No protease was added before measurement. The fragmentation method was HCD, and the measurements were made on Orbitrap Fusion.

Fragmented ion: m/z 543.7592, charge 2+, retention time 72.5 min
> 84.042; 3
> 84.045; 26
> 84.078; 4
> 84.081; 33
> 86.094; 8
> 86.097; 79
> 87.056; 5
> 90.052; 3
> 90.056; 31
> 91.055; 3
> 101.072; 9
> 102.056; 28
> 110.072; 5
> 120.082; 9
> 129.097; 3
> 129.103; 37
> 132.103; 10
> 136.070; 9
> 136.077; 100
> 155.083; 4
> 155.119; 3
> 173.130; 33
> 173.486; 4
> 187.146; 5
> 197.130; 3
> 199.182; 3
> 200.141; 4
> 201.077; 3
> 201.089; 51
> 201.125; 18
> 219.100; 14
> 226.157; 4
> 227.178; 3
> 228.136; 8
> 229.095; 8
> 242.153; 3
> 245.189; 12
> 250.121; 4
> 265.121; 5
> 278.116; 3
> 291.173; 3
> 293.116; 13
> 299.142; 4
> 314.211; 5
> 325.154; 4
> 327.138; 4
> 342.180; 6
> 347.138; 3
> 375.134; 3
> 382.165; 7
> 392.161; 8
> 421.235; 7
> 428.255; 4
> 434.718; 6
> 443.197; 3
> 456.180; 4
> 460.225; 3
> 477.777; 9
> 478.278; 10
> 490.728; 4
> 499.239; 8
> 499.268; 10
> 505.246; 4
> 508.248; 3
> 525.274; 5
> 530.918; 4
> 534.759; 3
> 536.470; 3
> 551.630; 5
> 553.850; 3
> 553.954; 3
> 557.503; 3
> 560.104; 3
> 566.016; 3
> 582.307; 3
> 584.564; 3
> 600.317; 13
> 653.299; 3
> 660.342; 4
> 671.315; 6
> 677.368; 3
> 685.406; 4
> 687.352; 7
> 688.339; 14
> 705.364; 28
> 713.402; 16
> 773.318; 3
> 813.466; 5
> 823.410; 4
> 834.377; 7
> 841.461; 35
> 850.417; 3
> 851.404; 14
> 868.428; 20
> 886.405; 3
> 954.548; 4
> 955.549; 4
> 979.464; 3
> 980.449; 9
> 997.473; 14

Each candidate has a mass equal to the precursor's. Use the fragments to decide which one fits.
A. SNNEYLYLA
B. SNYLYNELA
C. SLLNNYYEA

C = SLLNNYYEA. The counts of b and y ions that match are 2 for A, 2 for B and 11 for C.

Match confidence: 99%
Peaks accounted for: 84.045 [immonium E-H2O], 86.097 [immonium L/I], 87.056 [immonium N], 90.056 [y1], 102.056 [immonium E], 136.077 [immonium Y], 173.130 [a2], 199.182 [internal-LL-CO], 200.141 [internal-LN-CO], 201.089 [y2-H2O], 201.125 [b2], 219.100 [y2], 227.178 [internal-LL], 228.136 [internal-LN], 229.095 [internal-NN], 250.121 [internal-NY-CO], 265.121 [internal-YE-CO], 278.116 [internal-NY], 293.116 [internal-YE], 299.142 [internal-YY-CO], 314.211 [b3], 327.138 [internal-YY], 342.180 [internal-LNN], 382.165 [y3], 392.161 [internal-NNY], 428.255 [b4], 456.180 [internal-YYE], 505.246 [internal-LNNY], 525.274 [b5-NH3], 534.759 [prec-H2O²⁺], 677.368 [a6], 687.352 [b6-H2O], 688.339 [b6-NH3], 705.364 [b6], 773.318 [y6], 850.417 [b7-H2O], 851.404 [b7-NH3], 868.428 [b7], 886.405 [y7], 979.464 [b8-H2O], 980.449 [b8-NH3], 997.473 [b8]